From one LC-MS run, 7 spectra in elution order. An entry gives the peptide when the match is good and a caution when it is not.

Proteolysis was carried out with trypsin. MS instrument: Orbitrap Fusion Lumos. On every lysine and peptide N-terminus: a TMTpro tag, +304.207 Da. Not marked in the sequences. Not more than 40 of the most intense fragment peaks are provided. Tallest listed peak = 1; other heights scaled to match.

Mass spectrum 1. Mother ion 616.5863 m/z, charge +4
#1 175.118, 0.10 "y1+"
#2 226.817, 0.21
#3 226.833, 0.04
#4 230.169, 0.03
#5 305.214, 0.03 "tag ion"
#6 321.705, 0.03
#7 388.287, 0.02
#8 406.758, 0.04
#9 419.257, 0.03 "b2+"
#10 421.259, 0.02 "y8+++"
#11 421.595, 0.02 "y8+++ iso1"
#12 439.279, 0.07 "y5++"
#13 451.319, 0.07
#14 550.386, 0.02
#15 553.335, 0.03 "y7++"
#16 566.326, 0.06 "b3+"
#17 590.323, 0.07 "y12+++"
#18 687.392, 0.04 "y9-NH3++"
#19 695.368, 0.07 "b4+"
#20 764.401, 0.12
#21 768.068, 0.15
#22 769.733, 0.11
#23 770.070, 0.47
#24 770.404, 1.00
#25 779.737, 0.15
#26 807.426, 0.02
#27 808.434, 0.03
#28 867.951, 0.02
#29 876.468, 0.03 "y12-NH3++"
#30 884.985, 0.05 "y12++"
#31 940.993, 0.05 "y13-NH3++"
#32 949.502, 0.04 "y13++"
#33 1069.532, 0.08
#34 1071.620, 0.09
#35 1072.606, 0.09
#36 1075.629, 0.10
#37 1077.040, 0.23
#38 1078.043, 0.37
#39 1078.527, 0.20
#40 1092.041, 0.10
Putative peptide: GGFESYQERVEGNKVR
Conf.: 0.90

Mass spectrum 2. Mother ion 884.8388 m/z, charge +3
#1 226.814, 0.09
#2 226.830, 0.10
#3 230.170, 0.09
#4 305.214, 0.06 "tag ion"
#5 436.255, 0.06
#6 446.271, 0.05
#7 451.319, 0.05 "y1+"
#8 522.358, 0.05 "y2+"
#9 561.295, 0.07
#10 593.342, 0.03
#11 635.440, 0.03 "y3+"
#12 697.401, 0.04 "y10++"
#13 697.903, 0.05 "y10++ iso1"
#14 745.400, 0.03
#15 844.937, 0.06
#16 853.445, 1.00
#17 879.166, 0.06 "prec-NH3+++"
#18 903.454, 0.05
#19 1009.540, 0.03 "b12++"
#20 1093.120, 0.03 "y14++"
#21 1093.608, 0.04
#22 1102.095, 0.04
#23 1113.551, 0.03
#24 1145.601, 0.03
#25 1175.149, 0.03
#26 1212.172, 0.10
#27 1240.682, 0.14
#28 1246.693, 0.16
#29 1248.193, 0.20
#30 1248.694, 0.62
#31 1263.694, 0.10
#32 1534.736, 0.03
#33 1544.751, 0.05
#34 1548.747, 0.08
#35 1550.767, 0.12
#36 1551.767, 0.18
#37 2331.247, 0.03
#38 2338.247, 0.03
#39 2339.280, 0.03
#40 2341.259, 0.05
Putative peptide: YKETESSAVREELAK
Conf.: 0.90

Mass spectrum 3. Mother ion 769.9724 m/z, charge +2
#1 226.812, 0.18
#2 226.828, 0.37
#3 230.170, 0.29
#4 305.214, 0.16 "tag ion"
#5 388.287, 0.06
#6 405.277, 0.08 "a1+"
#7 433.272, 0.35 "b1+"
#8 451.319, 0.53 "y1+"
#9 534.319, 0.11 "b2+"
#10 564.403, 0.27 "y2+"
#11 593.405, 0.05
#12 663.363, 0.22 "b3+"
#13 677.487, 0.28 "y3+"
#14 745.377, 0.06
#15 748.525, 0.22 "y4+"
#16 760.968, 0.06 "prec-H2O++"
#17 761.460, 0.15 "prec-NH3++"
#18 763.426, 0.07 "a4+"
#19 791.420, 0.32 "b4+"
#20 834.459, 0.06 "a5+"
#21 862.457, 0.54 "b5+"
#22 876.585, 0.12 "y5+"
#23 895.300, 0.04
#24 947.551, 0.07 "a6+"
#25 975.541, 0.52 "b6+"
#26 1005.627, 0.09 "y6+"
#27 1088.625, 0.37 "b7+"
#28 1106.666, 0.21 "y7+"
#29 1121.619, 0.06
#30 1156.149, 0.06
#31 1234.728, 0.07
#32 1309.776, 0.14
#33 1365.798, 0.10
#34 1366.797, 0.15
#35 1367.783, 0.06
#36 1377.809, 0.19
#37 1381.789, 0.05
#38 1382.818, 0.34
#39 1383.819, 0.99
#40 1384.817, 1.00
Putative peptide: QTEQALLK
Conf.: 0.99

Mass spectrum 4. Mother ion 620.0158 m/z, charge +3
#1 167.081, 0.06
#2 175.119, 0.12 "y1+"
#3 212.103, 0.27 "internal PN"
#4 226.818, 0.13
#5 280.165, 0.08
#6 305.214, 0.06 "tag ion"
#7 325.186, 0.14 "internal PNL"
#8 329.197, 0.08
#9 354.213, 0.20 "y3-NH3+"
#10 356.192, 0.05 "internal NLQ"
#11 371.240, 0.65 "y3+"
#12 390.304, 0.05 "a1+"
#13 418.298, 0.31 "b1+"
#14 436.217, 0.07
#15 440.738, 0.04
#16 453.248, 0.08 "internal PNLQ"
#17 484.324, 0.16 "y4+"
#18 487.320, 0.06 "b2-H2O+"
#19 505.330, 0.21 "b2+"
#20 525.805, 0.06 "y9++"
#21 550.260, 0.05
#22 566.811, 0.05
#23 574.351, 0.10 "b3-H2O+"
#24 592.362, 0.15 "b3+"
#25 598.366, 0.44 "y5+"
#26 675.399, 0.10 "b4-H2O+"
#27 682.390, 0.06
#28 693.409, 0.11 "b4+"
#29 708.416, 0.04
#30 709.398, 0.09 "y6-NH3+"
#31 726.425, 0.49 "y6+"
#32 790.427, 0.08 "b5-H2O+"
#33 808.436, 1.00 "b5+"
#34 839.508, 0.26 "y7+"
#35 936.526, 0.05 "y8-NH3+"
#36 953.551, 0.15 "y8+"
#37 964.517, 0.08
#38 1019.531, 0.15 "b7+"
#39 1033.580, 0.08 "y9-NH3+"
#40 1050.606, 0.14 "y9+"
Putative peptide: LSSTDPNLQNIPVR
Conf.: 0.99

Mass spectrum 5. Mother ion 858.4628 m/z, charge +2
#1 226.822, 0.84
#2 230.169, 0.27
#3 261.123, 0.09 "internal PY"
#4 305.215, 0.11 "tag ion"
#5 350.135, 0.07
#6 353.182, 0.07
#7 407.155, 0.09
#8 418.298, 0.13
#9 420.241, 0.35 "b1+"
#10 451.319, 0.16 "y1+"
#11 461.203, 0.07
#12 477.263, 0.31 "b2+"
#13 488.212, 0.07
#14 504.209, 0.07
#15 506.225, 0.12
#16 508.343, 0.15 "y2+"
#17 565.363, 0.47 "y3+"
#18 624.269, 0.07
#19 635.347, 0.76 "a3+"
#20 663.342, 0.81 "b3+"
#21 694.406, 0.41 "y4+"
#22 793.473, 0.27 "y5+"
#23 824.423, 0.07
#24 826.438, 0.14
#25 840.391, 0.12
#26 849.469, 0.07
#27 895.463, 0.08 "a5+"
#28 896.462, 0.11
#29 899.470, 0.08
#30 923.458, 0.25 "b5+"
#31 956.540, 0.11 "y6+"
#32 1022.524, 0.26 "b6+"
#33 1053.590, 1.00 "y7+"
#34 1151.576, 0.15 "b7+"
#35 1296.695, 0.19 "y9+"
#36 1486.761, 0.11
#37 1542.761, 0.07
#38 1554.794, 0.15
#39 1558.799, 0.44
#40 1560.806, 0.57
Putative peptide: DGWPYVEGGK
Conf.: 0.99

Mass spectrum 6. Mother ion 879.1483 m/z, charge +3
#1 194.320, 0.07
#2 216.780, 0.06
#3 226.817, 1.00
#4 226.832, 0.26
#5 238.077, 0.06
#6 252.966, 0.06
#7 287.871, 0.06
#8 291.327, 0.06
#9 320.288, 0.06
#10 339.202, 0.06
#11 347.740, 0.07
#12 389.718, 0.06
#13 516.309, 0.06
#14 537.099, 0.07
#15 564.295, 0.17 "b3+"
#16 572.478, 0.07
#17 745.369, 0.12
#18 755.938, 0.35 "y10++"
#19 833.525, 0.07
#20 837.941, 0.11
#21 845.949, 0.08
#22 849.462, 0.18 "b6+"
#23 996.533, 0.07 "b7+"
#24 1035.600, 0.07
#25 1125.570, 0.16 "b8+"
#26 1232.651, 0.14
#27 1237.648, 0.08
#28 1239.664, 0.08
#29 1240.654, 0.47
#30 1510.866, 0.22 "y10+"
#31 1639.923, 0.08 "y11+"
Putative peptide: SGDLTAFEPELLKEHNAR
Conf.: 0.60

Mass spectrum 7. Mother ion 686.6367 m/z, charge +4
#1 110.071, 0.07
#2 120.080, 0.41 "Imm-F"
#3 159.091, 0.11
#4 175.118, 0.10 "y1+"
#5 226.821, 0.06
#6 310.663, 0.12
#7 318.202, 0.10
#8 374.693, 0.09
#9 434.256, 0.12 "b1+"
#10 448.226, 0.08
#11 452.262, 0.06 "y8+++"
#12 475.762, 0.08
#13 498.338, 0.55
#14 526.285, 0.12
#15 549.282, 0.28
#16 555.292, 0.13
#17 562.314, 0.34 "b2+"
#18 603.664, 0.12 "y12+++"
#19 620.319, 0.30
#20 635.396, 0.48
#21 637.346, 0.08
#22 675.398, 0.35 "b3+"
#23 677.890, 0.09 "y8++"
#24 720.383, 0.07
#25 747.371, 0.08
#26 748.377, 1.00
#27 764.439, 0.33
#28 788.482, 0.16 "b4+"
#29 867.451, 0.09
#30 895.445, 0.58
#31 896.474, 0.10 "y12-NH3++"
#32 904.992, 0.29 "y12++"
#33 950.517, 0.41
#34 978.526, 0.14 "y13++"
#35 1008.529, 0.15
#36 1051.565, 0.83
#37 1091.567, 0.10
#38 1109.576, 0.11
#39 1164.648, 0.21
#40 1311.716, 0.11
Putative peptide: EQIIFPEIDYDKVDRVR
Conf.: 0.90
Probably co-isolated: EDAQFITWEHPLIR [z=3] - y4+ = 498.34, b2+ = 549.28, b3+ = 620.32, y5+ = 635.40, b4+ = 748.38, y6+ = 764.44, b5+ = 895.45, y7+ = 950.52, b6+ = 1008.53, y8+ = 1051.57, b7+ = 1109.58, y9+ = 1164.65, y10+ = 1311.72